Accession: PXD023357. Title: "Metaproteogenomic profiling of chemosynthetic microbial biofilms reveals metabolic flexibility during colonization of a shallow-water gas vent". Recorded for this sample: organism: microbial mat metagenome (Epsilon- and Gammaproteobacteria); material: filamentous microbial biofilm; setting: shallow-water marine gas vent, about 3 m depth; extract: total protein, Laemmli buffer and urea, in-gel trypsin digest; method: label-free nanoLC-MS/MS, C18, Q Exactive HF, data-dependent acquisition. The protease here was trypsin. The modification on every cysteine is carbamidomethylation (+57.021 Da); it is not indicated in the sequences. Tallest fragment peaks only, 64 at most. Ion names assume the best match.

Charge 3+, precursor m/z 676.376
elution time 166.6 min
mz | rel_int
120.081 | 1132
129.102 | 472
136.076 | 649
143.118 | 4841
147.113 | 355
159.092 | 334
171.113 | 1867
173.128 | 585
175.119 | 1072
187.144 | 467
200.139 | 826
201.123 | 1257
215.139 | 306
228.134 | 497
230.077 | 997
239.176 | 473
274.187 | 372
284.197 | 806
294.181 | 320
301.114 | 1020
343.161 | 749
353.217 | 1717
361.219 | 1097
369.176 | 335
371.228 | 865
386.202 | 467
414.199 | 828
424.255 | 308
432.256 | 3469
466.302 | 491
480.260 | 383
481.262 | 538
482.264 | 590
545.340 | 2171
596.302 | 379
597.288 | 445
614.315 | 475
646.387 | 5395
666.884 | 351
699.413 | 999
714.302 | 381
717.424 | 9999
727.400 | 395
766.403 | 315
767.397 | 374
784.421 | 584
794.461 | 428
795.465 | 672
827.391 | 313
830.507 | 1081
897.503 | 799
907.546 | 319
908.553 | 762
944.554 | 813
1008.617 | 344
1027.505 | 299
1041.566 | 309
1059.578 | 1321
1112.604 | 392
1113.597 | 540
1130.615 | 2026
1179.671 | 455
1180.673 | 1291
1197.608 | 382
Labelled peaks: 717.424 [y7] | 646.387 [y6] | 432.256 [y4] | 545.340 [y5] | 1130.615 [y11] | 353.217 [b4-H2O] | 1059.578 [y10] | 361.219 [y3] | 830.507 [y8] | 175.119 [y1] | 301.114 [ADN internal] | 699.413 [y7-H2O] | 230.077 [DN internal] | 371.228 [b4] | 414.199 [LADN internal] | 200.139 [NI-CO internal] | 944.554 [y9] | 897.503 [b9] | 343.161 [DNI internal] | 784.421 [b8] | 1113.597 [y11-NH3] | 228.134 [NI internal] | 466.302 [b5-H2O] | 129.102 [a2] | 187.144 [IT-CO internal] | 1112.604 [y11-H2O] | 1197.608 [b12] | 767.397 [b8-NH3] | 274.187 [y2] | 766.403 [b8-H2O] | 1041.566 [y10-H2O] | 215.139 [IT internal]
Best candidate: GVITLADNIADNIATIASVR, probability 98%
Mods: none
Calculated mass: 2026.1059 Da
Matched intensity: 65%
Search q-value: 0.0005
Neutral mass: 2026.106 Da